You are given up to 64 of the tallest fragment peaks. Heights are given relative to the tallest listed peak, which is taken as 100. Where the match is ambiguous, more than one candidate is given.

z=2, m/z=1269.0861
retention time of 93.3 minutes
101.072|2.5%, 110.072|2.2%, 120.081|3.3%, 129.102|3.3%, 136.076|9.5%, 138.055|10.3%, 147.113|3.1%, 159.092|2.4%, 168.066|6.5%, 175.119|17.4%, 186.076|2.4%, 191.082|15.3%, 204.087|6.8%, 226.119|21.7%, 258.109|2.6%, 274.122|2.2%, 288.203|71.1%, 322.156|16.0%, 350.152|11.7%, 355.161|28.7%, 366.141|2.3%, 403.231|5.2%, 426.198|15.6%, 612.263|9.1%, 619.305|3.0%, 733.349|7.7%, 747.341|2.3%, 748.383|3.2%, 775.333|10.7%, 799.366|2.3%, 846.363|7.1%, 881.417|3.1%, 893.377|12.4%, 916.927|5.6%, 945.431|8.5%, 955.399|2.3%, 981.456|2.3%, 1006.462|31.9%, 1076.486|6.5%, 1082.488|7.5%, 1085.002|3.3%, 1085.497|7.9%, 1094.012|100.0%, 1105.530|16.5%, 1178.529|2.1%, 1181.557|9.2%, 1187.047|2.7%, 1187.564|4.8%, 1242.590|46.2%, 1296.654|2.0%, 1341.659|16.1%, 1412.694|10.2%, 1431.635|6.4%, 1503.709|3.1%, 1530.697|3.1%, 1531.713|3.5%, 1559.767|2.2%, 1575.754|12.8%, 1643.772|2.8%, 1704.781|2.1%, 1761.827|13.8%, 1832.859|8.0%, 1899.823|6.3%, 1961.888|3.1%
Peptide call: YWPQEAGEYAVHVLC(+57.02)NSEDIR as its M+1 isotope (prob. 90%)
Mods: carbamidomethylation on C15; Matched intensity: 82%; Observed mass: 2536.158 Da (M+1 peak)
Fragment assignments: 101.072: immonium Q | 110.072: immonium H | 136.076: immonium Y | 159.092: immonium W | 175.119: y1 | 226.119: PQ internal | 258.109: QE internal | 274.122: LC(+57.02) internal | 288.203: y2 | 322.156: a2 | 350.152: b2 | 355.161: PQE internal | 403.231: y3 | 426.198: PQEA internal | 612.263: PQEAGE internal | 619.305: y5 | 733.349: y6 | 747.341: a6 | 775.333: b6 | 881.417: y15++ | 893.377: y7 | 916.927: y16++ | 981.456: y17++ | 1006.462: y8 | 1085.002: y19-H2O++ | 1085.497: y19-NH3++ | 1094.012: y19++ | 1105.530: y9 | 1178.529: y20-NH3++ | 1187.047: y20++ | 1242.590: y10 | 1341.659: y11 | 1412.694: y12 | 1431.635: b12 | 1530.697: b13 | 1531.713: b13 13C | 1575.754: y13 | 1643.772: b14 | 1761.827: y15 | 1832.859: y16 | 1961.888: y17

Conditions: Species of origin: Homo sapiens. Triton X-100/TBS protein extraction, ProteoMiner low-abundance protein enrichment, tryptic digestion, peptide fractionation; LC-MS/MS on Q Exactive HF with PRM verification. The proteins had been digested by trypsin. Method used for fragmentation: HCD.